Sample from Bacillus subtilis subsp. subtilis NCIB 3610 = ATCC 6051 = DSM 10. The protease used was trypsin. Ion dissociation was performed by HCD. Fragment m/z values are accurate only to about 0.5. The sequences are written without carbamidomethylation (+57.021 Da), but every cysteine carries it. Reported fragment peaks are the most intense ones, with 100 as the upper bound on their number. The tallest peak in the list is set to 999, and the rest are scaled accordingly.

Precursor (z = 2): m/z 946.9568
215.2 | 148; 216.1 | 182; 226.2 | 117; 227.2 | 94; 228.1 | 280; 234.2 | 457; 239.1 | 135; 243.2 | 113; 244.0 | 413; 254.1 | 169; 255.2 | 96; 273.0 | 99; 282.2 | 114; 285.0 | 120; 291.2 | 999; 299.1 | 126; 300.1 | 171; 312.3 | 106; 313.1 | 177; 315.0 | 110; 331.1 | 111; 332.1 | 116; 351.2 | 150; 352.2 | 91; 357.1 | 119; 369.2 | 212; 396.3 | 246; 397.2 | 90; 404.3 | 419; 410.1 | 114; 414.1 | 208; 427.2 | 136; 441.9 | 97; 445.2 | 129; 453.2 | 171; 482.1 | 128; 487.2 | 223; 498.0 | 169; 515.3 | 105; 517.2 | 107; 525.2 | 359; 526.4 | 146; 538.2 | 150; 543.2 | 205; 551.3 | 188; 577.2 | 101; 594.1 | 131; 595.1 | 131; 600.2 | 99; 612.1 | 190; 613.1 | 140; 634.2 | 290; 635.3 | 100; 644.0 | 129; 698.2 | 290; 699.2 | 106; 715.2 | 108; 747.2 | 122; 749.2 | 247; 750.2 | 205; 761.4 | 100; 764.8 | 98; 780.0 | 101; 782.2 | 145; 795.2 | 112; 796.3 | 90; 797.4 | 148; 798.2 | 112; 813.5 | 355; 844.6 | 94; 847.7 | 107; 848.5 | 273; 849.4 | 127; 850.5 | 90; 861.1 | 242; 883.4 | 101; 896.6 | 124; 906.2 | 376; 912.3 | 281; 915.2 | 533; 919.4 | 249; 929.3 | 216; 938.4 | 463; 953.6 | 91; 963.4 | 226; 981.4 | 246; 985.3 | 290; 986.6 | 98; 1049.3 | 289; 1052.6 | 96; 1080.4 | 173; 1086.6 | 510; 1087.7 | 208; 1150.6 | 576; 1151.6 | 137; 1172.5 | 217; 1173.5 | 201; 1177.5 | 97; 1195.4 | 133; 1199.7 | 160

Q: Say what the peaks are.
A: y2 (234.2) | y3 (291.2) | y4 (404.3) | y5 (551.3) | y7 (813.5) | y10 (1150.6) | b3 (300.1) | b9 (981.4) | y2-H2O (216.1) | b3-H2O (282.2) | b4-H2O (396.3) | b9-H2O (963.4) | b5-H2O or y9²⁺ (525.2) | prec-H2O²⁺ (938.4) | y10 iso1 (1151.6)

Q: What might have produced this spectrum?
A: EGLNESITHVDFM(ox)IGSK
ID confidence: firm

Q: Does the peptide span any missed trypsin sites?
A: No.

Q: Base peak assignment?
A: m/z 291.2 is due to y3, that is, the last 3 residues (GSK), charge 1+.

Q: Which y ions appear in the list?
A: y2, y3, y4, y5, y7 and y10.

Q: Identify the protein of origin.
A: Aminopeptidase AmpS (ampS, P39762), residues 370 to 386.